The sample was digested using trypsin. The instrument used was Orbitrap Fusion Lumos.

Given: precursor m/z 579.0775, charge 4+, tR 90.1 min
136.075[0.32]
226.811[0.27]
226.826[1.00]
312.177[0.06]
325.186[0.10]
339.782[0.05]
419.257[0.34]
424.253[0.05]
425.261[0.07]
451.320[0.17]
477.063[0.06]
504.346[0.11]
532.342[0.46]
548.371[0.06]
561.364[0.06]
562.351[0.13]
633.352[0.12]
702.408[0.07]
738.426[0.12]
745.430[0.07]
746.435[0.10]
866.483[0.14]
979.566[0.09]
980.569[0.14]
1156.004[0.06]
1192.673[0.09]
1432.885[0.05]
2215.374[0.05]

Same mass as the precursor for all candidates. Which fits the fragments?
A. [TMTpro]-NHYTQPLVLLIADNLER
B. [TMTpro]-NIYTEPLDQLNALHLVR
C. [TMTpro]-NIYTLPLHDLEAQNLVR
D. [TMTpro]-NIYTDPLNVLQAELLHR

The peptide is [TMTpro]-NIYTDPLNVLQAELLHR (D). Matching the b and y ions to the spectrum gives 1 for A, 2 for B, 2 for C and 8 for D.

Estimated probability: 99%
Identified fragments: 312.177: y2, 425.261: y3, 738.426: y6, 866.483: y7, 979.566: y8, 1192.673: y10, 419.257: b1, 532.342: b2, 504.346: a2, 325.186: internal PLN, 424.253: internal PLNV, 136.075: imm. Y